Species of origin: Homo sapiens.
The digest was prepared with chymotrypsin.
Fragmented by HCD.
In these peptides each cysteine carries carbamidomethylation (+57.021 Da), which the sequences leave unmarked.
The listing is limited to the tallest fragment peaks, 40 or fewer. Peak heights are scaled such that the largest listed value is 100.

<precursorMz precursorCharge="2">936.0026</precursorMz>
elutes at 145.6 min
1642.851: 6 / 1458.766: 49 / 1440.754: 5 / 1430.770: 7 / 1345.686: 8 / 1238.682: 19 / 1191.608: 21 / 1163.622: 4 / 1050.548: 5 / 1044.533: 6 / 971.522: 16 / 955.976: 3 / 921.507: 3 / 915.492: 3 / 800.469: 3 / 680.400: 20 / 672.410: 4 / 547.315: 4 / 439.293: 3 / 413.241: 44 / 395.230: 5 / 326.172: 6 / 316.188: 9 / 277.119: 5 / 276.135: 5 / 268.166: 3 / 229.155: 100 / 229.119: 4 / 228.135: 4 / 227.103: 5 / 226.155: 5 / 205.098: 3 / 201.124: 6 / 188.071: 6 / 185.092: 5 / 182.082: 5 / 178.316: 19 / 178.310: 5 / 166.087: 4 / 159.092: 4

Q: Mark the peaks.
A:
229.155: y2
316.188: y3
413.241: y4
680.400: y7
672.410: b6
800.469: b7
915.492: b8
1044.533: b9
1191.608: b10
1345.686: b12
1458.766: b13
1642.851: b15
395.230: y4-H2O
1440.754: b13-H2O
1430.770: a13
185.092: internal-PS
226.155: internal-PK
268.166: internal-PGI
277.119: internal-EF

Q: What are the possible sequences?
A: GYPKLLQDEFPGIPSPL 99%

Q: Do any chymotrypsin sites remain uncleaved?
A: Uncut after L5 and L6; total 2.

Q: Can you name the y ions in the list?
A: y2, y3, y4 and y7.